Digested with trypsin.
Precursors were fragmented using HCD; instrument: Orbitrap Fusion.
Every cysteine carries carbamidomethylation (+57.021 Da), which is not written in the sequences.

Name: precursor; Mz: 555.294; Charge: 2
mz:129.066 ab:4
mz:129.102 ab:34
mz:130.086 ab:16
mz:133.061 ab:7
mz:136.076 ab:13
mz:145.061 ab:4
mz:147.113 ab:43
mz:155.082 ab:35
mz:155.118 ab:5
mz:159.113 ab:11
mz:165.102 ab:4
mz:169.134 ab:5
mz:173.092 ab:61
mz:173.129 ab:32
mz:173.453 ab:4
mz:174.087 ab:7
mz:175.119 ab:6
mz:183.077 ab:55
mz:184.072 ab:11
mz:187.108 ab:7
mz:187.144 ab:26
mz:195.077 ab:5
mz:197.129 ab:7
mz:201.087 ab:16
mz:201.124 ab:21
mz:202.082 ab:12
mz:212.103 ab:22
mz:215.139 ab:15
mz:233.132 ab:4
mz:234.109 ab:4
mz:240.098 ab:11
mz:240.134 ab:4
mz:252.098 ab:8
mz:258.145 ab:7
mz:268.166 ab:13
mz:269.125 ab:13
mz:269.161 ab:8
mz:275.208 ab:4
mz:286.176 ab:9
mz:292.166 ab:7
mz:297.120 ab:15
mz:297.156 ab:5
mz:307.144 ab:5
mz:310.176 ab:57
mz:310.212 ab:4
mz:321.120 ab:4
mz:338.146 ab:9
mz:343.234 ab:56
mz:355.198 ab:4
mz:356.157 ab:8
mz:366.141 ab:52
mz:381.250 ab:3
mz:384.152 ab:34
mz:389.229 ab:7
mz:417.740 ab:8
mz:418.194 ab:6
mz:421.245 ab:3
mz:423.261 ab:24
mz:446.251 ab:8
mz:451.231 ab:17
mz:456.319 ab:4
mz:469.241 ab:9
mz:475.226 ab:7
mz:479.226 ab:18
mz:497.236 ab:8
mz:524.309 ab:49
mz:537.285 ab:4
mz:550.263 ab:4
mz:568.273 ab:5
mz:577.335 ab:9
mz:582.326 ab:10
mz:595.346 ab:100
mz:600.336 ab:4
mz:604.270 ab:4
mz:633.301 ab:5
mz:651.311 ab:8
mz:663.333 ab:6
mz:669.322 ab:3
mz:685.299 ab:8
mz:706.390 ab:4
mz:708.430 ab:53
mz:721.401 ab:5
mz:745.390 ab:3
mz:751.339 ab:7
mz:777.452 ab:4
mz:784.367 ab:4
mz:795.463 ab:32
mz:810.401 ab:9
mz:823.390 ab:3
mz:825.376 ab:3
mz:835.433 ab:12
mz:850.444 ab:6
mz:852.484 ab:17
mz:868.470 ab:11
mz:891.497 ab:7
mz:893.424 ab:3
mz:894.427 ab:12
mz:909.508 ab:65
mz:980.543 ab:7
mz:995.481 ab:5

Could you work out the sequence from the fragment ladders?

The precursor at m/z 555.294 with charge 2+ has a neutral mass of 1108.573 Da.

y series, C-terminal end first, starting from the mass of water plus a proton (19.018):
y1 147.113: +128.095 = K
y2 310.176: +163.063 = Y
y3 423.261: +113.085 = L/I
y4 524.309: +101.048 = T
y5 595.346: +71.037 = A
y6 708.430: +113.084 = L/I
y7 795.463: +87.033 = S
y8 852.484: +57.021 = G
y9 909.508: +57.024 = G
y10 980.543: +71.035 = A
How far from the last y ion to MH+? 129.04 = E

Spectrum assigned to EAGGSLATLYK (calc. 1108.576 Da). The masses do not tell L from I, so that choice is not read from the ladders.

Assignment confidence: near certain, 99%
Annotation:
y5+	595.346
y9+	909.508
a2+	173.092
y2+	310.176
b2-H2O+	183.077
y6+	708.430
y4+	524.309
y1+	147.113
b5-H2O+	384.152
y1-H2O+	129.102
internal SL-CO	173.129
y7+	795.463
internal TL-CO	187.144
y3+	423.261
internal SL	201.124
y8+	852.484
b2+	201.087
y1-NH3+	130.086
b4-H2O+	297.120
internal TL	215.139
internal LAT-H2O	268.166
immonium Y	136.076
internal GGS	202.082
internal GGS-H2O	184.072
b3-H2O+	240.098
internal LAT	286.176
y5-H2O+	577.335
y9-H2O++	446.251
y8-H2O++	417.740
b6-H2O+	497.236
y9-H2O+	891.497
y10+	980.543
internal TL-H2O	197.129
y7-H2O++	389.229
y2-H2O+	292.166
internal GSL	258.145
b7-H2O+	568.273
y7-H2O+	777.452
internal GS	145.061
internal GSL-H2O	240.134
internal AG	129.066
b8-H2O+	669.322